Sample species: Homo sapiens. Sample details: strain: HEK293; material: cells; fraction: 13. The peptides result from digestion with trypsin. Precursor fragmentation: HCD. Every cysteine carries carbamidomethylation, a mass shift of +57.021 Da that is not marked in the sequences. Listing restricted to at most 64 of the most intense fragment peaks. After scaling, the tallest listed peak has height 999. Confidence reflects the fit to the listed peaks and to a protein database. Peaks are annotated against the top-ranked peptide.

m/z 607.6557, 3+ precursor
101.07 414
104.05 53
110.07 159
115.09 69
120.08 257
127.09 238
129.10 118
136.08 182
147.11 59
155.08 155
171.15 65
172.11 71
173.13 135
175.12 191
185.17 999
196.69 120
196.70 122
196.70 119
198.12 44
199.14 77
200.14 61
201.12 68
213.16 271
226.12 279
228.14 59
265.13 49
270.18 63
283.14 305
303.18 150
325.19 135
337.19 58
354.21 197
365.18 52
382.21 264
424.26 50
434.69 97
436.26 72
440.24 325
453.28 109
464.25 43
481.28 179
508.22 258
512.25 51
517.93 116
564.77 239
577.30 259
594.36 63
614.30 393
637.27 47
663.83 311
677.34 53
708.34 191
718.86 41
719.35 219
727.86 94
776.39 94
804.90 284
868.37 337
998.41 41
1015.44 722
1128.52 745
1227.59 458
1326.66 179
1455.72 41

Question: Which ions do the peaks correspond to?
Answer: 175.12 y1 +R, 303.18 y2 +Q, 440.24 y3 +H, 577.30 y4 +H, 708.34 y5 +M, 868.37 y6 +C, 434.69 y6 2+, 1015.44 y7 +F, 508.22 y7 2+, 1128.52 y8 +I, 564.77 y8 2+, 1227.59 y9 +V, 614.30 y9 2+, 1326.66 y10 +V, 663.83 y10 2+, 727.86 y11 2+ +Q, 776.39 y12 2+ +P, 517.93 y12 3+, 804.90 y13 2+ +G, 213.16 b2 +IV, 270.18 b3 +G, 594.36 b6 +PQV, 998.41 y7-NH3, 719.35 y11-NH3 2+, 185.17 a2, 127.09 int(GP-CO), 155.08 int(GP), 171.15 int(VV-CO), 198.12 int(PQ-CO), 199.14 int(VV), 200.14 int(QV-CO), 226.12 int(PQ), 228.14 int(QV), 283.14 int(GPQ), 325.19 int(PQV), 382.21 int(VGPQ), 424.26 int(PQVV), 101.07 immonium Q, 104.05 immonium M, 110.07 immonium H, 120.08 immonium F

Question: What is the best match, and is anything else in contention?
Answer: IVGPQVVIFCMHHQR
Probability correct: 99%